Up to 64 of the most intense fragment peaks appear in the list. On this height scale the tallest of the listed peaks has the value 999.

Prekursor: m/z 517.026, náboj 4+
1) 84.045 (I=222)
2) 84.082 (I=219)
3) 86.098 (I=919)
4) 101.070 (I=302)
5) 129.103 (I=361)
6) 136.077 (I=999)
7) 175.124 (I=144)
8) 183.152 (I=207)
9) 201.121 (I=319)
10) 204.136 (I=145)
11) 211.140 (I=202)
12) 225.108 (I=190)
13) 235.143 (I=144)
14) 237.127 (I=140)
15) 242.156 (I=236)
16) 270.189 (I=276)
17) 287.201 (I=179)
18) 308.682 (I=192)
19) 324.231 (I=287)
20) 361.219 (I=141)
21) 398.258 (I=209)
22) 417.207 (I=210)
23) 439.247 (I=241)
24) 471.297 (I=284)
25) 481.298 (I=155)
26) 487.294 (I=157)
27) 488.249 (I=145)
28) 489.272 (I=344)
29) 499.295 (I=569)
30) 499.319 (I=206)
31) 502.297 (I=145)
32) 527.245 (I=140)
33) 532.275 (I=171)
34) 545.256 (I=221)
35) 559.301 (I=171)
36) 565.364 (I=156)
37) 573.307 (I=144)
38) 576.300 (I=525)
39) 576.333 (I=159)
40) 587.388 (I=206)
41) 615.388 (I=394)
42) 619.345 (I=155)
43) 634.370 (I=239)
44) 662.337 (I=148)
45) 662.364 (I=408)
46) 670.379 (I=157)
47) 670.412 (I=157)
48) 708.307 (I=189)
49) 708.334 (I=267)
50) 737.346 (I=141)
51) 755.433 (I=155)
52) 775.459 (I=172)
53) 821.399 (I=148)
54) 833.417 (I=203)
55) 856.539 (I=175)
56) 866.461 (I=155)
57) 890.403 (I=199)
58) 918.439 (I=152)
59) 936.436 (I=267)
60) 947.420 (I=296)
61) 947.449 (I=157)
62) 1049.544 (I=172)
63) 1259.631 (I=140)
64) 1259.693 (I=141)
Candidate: KYPLLIQVYGGPC(cam)SQSVR [0.99]
Elemental formula: C93H149N25O26S | Intensity explained: 34% | Bond coverage: 9 of 17 | Protein match: Prolyl endopeptidase FAP (FAP, Q12884) | Location: 533-550 | Neutral mass: 2064.075 Da
Assigned peaks: 84.045 -> immonium Q-NH3, 86.098 -> immonium L/I, 101.070 -> immonium Q, 136.077 -> immonium Y, 361.219 -> y3+, 417.207 -> y7++, 487.294 -> internal YPLL, 489.272 -> y4+, 502.297 -> b4+, 576.300 -> y5+, 587.388 -> a5+, 615.388 -> b5+, 856.539 -> b7+, 890.403 -> y8+, 947.449 -> y9+

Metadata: The origin of the sample is Homo sapiens. Deep one-shot shotgun proteome profiling of an adult human dermal fibroblast cell line using a two-meter monolithic silica C18 capillary column without prefractionation. Triplicate measurements were merged to build a customised protein database for a project on iPS cells. Digestion enzyme: trypsin. The measurements were made on TripleTOF 5600.